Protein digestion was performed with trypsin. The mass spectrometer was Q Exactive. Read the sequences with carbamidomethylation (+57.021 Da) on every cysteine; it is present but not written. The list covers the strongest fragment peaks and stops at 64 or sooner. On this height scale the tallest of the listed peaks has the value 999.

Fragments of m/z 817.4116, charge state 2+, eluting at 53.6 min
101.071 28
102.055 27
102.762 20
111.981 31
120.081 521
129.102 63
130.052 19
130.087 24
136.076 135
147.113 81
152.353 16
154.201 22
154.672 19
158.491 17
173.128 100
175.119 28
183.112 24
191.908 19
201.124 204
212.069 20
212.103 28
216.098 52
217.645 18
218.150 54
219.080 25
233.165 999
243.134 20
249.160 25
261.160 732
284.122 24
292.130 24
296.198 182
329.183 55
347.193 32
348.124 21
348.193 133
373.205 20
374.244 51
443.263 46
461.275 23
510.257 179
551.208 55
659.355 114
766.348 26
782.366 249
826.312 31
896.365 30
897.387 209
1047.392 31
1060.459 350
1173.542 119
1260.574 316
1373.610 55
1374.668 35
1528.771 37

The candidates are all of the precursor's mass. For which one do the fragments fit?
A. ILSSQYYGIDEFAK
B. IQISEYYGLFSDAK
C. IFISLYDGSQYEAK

C; IFISLYDGSQYEAK.

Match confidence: 0.99
Marked peaks:
101.071  imm Q
102.055  imm E
120.081  imm F
129.102  y1-H2O
130.087  y1-NH3
136.076  imm Y
147.113  y1
201.124  y2-NH3
216.098  int. SQ
218.150  y2
233.165  a2
261.160  b2
292.130  int. QY
329.183  y3-H2O
347.193  y3
348.193  int. FIS
374.244  b3
443.263  b4-H2O
461.275  b4
510.257  y4
782.366  y7
897.387  y8
1060.459  y9
1173.542  y10
1260.574  y11